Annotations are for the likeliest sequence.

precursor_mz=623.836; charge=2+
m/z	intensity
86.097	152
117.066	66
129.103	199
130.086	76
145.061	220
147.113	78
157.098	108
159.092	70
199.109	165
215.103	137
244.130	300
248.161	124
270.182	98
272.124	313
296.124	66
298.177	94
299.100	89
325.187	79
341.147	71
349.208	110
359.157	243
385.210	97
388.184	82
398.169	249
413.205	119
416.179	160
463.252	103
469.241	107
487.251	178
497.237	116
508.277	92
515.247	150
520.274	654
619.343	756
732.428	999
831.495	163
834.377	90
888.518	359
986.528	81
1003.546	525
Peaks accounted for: y1 (147.113), y2 (248.161), y3 (349.208), y4 (463.252), y5 (520.274), y6 (619.343), y7 (732.428), y8 (831.495), y9 (888.518), y10 (1003.546), b2 (145.061), b3 (244.130), b4 (359.157), b5 (416.179), b6 (515.247), y1-18 (129.103), y1-17 (130.086), y10-17 (986.528), b4-18 (341.147), b5-18 (398.169), b6-18 (497.237), a2 (117.066), a5 (388.184), a6 (487.251), GV internal (157.098), VD internal (215.103), GVI internal (270.182), GVD internal (272.124), DGVI internal (385.210), L/I immonium (86.097)
Best match: SGVDGVIVGNTTK (confidence 0.99)
Matched intensity: 88%
Backbone bonds with an ion: 11 of 12
Neutral mass: 1245.657 Da

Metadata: Taxon: Fusarium graminearum. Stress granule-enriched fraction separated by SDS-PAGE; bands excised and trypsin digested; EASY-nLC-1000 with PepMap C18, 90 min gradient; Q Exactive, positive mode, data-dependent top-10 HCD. Experimental condition: extract: stress granule-enriched fraction. Digestion: trypsin. MS/MS acquired on Q Exactive.